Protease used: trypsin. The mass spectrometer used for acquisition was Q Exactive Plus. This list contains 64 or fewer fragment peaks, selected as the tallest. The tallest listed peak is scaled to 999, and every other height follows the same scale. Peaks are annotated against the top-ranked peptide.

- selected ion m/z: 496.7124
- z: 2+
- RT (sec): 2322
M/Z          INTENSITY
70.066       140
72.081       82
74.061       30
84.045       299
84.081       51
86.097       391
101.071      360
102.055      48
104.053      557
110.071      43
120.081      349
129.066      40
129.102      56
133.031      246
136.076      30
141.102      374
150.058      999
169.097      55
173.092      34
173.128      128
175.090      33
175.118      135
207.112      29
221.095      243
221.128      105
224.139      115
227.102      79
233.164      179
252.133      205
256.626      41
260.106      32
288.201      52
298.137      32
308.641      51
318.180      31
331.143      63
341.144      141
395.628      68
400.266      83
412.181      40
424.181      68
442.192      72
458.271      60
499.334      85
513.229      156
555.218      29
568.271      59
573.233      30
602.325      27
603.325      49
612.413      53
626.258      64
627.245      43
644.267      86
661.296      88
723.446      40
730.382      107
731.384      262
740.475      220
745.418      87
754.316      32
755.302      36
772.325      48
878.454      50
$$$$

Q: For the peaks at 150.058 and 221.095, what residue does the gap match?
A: gap=71.037; residue=alanine (A); residue mass=71.037

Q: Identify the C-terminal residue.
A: Methionine, symbol M.

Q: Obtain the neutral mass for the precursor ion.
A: M = (m/z − 1.00728) × 2 = 991.410 Da.

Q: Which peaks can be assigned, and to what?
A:
| m/z | ion |
|---|---|
| 150.058 | y1 |
| 221.095 | y2 |
| 169.097 | b2 |
| 298.137 | b3 |
| 412.181 | b4 |
| 513.229 | b5 |
| 644.267 | b6 |
| 772.325 | b7 |
| 331.143 | y3-H2O |
| 626.258 | b6-H2O |
| 627.245 | b6-NH3 |
| 754.316 | b7-H2O |
| 755.302 | b7-NH3 |
| 141.102 | a2 |
| 341.144 | internal PEN |
| 442.192 | internal PENT |
| 573.233 | internal PENTM |
| 70.066 | immonium P |
| 74.061 | immonium T |
| 84.045 | immonium E-H2O |
| 101.071 | immonium Q |
| 102.055 | immonium E |
| 104.053 | immonium M |

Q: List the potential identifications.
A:
#1 APENTMQAM (confidence 0.99)

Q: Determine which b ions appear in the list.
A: b2, b3, b4, b5, b6 and b7.